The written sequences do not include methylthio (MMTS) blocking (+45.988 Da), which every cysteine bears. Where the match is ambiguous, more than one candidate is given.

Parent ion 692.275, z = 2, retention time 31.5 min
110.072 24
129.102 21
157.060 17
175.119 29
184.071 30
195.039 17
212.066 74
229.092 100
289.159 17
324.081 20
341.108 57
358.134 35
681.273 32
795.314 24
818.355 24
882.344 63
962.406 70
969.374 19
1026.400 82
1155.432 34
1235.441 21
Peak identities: b2 (229.092), y9 (1026.400), b2-NH3 (212.066), y9-CH4SO (962.406), y7 (882.344), b3-NH3 (341.108), b3 (358.134), y10 (1155.432), y5 (681.273), y1 (175.119), y6 (795.314), y8 (969.374), y2 (289.159)
Best hit: NNEGSSNM[+15.9949]NMNR (tentative); alternatively NNEGSSNMNM[+15.9949]NR (tentative)

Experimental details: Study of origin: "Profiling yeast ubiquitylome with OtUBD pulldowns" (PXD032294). Sample origin: Saccharomyces cerevisiae. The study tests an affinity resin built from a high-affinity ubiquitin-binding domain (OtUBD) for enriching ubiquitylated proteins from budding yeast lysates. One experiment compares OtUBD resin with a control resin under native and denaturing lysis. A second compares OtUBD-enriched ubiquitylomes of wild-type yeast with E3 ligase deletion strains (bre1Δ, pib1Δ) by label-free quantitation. The sample: material: whole cell lysate, affinity pulldown eluate; medium: YPD; time: mid-exponential phase. Proteolysis: trypsin. Instrument: Q Exactive.